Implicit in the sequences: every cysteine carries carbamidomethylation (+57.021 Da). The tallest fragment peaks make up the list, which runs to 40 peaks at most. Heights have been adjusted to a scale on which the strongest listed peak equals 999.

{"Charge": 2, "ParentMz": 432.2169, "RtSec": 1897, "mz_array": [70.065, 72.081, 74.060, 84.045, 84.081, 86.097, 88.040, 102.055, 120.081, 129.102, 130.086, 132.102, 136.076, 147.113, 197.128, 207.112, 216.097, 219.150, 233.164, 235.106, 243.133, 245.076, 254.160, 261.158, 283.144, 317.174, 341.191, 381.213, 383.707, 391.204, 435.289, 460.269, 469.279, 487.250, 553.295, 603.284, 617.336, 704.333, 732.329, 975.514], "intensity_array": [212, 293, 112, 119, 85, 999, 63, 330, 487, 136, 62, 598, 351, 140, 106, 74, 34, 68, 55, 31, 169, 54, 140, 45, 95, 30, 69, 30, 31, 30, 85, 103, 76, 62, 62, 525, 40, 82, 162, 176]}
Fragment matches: 132.102 (y1 +L), 254.160 (b2 +RP), 341.191 (b3 +S), 603.284 (b5 +FD), 732.329 (b6 +E), 243.133 (y2-H2O), 704.333 (a6), 207.112 (SF-CO internal), 235.106 (SF internal), 245.076 (DE internal), 70.065 (immonium P), 84.045 (immonium E-H2O), 86.097 (immonium L/I), 88.040 (immonium D), 102.055 (immonium E), 120.081 (immonium F)
Rank 1: RPSFDEL (confidence 0.85); else another sequence or form (confidence 0.15)
Chemical formula: C38H58N10O13 | Theoretical neutral mass: 862.4185 Da | Precursor error: +0.9 ppm | Intensity explained: 64% | Backbone bonds with an ion: 4 of 6 | Source protein: Endoplasmic oxidoreductin-1 (SMACR_04971, A0A8S8ZFU4) | Protein's organism: Sordaria macrospora | Order not fixed by the main ion series: R1-P2, F4-D5

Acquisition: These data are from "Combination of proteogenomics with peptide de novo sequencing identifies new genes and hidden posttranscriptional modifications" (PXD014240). The material is from Sordaria macrospora. Sample conditions: strain: R19027 (wild type); genotype: wild type; genome: PRJNA391581; material: mycelium; time: 7 days; medium: BMM liquid medium; method: trypsin digestion, pH 8. For digestion, trypsin was used.